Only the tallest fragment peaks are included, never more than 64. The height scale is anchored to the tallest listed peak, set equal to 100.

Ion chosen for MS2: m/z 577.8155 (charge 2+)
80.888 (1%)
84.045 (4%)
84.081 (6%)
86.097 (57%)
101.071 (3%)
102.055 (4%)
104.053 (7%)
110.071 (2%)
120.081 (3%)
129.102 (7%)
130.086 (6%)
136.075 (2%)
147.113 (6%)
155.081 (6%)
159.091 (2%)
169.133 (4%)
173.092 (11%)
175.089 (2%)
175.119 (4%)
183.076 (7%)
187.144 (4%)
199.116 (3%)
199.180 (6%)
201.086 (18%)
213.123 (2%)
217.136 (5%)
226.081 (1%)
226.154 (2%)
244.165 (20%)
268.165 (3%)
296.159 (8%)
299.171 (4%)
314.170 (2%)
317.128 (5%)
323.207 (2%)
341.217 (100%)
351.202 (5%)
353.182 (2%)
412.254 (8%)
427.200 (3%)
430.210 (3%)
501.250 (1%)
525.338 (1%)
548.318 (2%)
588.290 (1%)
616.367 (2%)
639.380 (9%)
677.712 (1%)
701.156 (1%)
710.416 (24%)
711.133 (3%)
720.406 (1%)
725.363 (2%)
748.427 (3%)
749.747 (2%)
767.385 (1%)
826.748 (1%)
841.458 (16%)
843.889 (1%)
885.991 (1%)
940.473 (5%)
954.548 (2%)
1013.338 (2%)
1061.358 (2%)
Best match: EAIMANLAPPK
Chance of being right: 99%
Mods: none
Calculated mass: 1153.6165 Da
Share of listed intensity explained: 79%
Bond coverage: 9 of 10
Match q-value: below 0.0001
Protein: Nuclear migration protein nudC (G4LYV3)
Location: 87-97
Species: Schistosoma mansoni
Precursor neutral mass: 1153.616 Da
What each peak is:
80.888 (1%) = ?
84.045 (4%) = imm E-H2O
84.081 (6%) = imm K-NH3
86.097 (57%) = imm L/I
101.071 (3%) = ?
102.055 (4%) = a1+
104.053 (7%) = imm M
110.071 (2%) = ?
120.081 (3%) = ?
129.102 (7%) = y1-H2O+
130.086 (6%) = y1-NH3+
136.075 (2%) = ?
147.113 (6%) = y1+
155.081 (6%) = ?
159.091 (2%) = ?
169.133 (4%) = ?
173.092 (11%) = a2+
175.089 (2%) = ?
175.119 (4%) = ?
183.076 (7%) = b2-H2O+
187.144 (4%) = ?
199.116 (3%) = ?
199.180 (6%) = ?
201.086 (18%) = b2+
213.123 (2%) = ?
217.136 (5%) = ?
226.081 (1%) = ?
226.154 (2%) = y2-H2O+
244.165 (20%) = y2+
268.165 (3%) = ?
296.159 (8%) = b3-H2O+
299.171 (4%) = internal-ANL
314.170 (2%) = b3+
317.128 (5%) = internal-MAN
323.207 (2%) = y3-H2O+
341.217 (100%) = y3+
351.202 (5%) = ?
353.182 (2%) = ?
412.254 (8%) = y4+
427.200 (3%) = b4-H2O+
430.210 (3%) = internal-IMAN
501.250 (1%) = ?
525.338 (1%) = y5+
548.318 (2%) = ?
588.290 (1%) = ?
616.367 (2%) = ?
639.380 (9%) = y6+
677.712 (1%) = ?
701.156 (1%) = ?
710.416 (24%) = y7+
711.133 (3%) = ?
720.406 (1%) = ?
725.363 (2%) = b7-H2O+
748.427 (3%) = ?
749.747 (2%) = ?
767.385 (1%) = ?
826.748 (1%) = ?
841.458 (16%) = y8+
843.889 (1%) = ?
885.991 (1%) = ?
940.473 (5%) = ?
954.548 (2%) = y9+
1013.338 (2%) = ?
1061.358 (2%) = ?

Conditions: Taxon: Schistosoma mansoni. The sample: material: esophageal fragment of adult worm; time: adult, 45 days after mouse infection. The digestion used trypsin. MS/MS acquired on Q Exactive HF.